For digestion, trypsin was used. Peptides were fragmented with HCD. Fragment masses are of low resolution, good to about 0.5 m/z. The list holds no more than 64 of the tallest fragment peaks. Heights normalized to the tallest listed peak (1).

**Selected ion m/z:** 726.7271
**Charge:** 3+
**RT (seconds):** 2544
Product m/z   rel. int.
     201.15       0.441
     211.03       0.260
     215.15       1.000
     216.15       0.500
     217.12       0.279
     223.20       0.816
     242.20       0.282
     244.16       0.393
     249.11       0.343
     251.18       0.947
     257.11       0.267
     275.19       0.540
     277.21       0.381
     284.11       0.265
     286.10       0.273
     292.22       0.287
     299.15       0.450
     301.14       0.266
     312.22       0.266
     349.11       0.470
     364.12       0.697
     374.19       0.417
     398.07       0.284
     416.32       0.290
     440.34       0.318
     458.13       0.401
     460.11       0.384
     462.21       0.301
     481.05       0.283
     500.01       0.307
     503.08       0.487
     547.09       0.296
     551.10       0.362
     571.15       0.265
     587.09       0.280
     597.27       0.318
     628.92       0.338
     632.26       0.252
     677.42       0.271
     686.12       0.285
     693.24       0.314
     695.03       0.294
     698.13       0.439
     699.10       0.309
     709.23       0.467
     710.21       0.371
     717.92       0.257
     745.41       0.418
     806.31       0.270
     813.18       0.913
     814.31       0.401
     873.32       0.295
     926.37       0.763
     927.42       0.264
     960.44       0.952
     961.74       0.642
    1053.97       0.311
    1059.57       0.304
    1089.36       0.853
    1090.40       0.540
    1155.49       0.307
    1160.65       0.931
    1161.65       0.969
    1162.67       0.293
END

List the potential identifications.
1) LTDQGYQLVTVSQLEEVKK (secure)

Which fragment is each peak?
b2 = 215.15, y2-H2O = 257.11, y2 = 275.19, y3 = 374.19, b4 = 458.13, y8++ = 481.05, y5 = 632.26, y6 = 745.41, b7 = 806.31, y7 = 873.32, y8 = 960.44, y9 = 1059.57, y10 = 1160.65

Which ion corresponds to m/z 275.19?
m/z 275.19 is y2: the last 2 residues (KK), charge 1+.

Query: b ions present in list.
b2, b4 and b7.